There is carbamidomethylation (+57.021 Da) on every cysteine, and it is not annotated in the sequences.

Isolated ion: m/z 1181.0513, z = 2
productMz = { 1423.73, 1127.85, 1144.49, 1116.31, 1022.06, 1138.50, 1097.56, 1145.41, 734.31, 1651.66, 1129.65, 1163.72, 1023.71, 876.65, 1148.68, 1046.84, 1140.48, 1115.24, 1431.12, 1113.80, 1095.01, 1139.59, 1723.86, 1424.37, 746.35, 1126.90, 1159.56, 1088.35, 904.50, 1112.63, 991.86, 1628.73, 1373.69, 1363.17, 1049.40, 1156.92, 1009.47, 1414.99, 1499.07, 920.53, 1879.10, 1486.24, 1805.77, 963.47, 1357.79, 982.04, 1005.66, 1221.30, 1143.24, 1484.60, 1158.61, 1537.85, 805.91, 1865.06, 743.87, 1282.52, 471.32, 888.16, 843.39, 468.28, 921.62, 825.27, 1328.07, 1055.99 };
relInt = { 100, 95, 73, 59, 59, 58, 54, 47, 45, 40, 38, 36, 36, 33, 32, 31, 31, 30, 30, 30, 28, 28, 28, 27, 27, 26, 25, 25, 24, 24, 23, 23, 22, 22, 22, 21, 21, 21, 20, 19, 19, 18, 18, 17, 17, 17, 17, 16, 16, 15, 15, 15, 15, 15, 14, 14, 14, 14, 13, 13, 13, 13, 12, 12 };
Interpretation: DSSFTTADIADVDFAAMQLSQK
Certainty: 0.90
Modified residues: none
Molecular formula: C101H157N25O38S
Mass error: +1.6 ppm
Backbone bonds with an ion: 8 of 21
Protein match: Uncharacterized protein (KP509_12G059200, A0A8T2TSL6)
Species: Ceratopteris richardii
Fragment ions: 734.31: y6, 876.65: y8, 1023.71: y9, 1138.50: y10, 1423.73: y13, 1651.66: y15, 825.27: b8, 1009.47: b10, 1805.77: y17-H2O, 920.53: b9-H2O, 921.62: b9-H2O isotope, 1139.59: y10 isotope

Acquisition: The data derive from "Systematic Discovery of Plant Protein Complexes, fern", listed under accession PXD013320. Material from Ceratopteris richardii was analysed. The sample: run type: fraction series; material: frond extract; extract: native extract, size exclusion chromatography. For digestion, trypsin was used. Instrument of acquisition: Orbitrap Fusion. Expect fragment mass errors of up to 0.5 m/z.